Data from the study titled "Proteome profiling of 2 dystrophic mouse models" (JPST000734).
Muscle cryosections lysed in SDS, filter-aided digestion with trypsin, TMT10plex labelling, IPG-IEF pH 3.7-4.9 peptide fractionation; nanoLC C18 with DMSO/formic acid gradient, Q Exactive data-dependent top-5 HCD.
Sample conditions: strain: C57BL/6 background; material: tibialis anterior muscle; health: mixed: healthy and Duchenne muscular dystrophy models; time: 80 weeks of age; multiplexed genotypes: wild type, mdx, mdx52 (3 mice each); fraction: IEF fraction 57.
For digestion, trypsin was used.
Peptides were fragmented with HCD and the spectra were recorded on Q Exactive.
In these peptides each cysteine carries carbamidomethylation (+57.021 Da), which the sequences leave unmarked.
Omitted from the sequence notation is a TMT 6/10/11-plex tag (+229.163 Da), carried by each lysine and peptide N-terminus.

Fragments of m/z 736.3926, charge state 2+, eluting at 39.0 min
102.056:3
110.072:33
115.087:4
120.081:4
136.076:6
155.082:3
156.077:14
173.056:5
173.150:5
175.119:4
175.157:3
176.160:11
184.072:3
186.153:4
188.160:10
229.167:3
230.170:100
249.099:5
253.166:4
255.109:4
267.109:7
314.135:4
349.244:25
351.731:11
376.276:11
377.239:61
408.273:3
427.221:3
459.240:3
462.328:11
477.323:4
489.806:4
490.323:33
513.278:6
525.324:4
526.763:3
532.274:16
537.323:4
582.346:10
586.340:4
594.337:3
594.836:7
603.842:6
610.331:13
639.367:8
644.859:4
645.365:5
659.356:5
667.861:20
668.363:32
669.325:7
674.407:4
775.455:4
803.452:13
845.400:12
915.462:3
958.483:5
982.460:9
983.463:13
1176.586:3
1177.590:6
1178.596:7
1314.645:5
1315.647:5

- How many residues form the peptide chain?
  Residues: 10.

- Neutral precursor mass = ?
  Taking the proton mass 1.00728 off the m/z and then multiplying by 2 gives 1470.771 Da.

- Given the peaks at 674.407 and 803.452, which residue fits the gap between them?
  The difference is 129.045, which corresponds to glutamate (E), residue mass 129.043.

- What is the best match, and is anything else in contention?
  FLPSELRDEH (99%)

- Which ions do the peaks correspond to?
  m/z 102.056: imm. E
m/z 110.072: imm. H
m/z 120.081: imm. F
m/z 156.077: y1
m/z 230.170: intact tag
m/z 267.109: y2-H2O
m/z 314.135: int PSE
m/z 349.244: a1
m/z 377.239: b1
m/z 427.221: int LPSE
m/z 462.328: a2
m/z 490.323: b2
m/z 594.337: b8^2
m/z 674.407: b4
m/z 775.455: a5
m/z 803.452: b5
m/z 982.460: y8

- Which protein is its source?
  Talin-1 (Tln1, P26039), residues 2532 to 2541.

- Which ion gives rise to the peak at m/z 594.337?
  It is b8^2 at m/z 594.337: the first 8 residues (FLPSELRD), charge 2+.